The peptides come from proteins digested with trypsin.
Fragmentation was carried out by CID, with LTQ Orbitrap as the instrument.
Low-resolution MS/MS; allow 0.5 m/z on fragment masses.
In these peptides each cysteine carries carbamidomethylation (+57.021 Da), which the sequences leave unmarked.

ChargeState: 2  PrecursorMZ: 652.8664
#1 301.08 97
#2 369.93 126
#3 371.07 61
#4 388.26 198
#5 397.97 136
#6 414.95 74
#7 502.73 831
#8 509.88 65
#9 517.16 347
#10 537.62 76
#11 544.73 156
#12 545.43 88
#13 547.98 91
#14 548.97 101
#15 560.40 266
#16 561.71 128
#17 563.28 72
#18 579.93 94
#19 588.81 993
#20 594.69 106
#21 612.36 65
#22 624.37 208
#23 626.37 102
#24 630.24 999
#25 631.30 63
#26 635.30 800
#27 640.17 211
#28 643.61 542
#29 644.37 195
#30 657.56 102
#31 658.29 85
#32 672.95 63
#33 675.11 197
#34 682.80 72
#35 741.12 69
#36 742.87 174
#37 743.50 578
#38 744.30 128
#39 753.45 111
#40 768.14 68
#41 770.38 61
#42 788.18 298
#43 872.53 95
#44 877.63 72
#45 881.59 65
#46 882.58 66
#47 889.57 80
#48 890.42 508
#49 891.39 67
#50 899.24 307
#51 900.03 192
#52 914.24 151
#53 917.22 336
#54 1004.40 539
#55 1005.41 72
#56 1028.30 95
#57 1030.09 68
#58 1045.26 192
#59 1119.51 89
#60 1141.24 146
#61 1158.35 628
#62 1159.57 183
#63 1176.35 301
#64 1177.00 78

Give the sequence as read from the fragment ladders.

At charge 2+, a precursor m/z of 652.8664 gives a neutral mass of 1303.718 Da.

y ions read from the C-terminal end; the starting point is water plus a proton (19.018):
y? 517.16: +498.14 = a gap, left open
y? 630.24: +113.08 = L/I
y? 743.50: +113.26 = L/I
y? 890.42: +146.92 = F
y? 1004.40: +113.98 = N
y? 1119.51: +115.11 = D
y? 1176.35: +56.84 = G
Delta (MH+ - last y): 128.38 = a gap consistent with K/Q, or A + G

From a start of one proton (1.007), the b ions read from the N-terminal end:
b? 414.95: +413.94 = a gap, left open
b? 675.11: +260.16 = a gap consistent with E + M, or F + L/I, or L/I + M(+15.99), or P + Y
b? 788.18: +113.07 = L/I
b? 917.22: +129.04 = E
b? 1045.26: +128.04 = K/Q
b? 1158.35: +113.09 = L/I
MH+ less water exceeds the last b ion by 128.36, corresponding to K/Q

So far the sequence reads [128.38 Da]GDNFLLE(K/Q)L(K/Q), with masses in place of the unread parts. L = Leu or Ile.

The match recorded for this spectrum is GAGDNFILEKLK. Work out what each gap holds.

GA accounts for the 128.38 gap (calc. 128.059).
Peptide mass: 1303.714 Da (calculated).

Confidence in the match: 99%
Peak identities:
- 397.97: b5-NH3
- 414.95: b5
- 502.73: y8^2
- 517.16: y4
- 560.40: y9^2
- 588.81: y10^2
- 612.36: y5-H2O
- 624.37: y11^2
- 630.24: y5
- 631.30: y5 M+1
- 643.61: precursor-H2O^2
- 675.11: b7
- 743.50: y6
- 744.30: y6 M+1
- 788.18: b8
- 890.42: y7
- 891.39: y7 M+1
- 899.24: b9-H2O
- 917.22: b9
- 1004.40: y8
- 1005.41: y8 M+1
- 1028.30: b10-NH3
- 1045.26: b10
- 1119.51: y9
- 1158.35: b11
- 1176.35: y10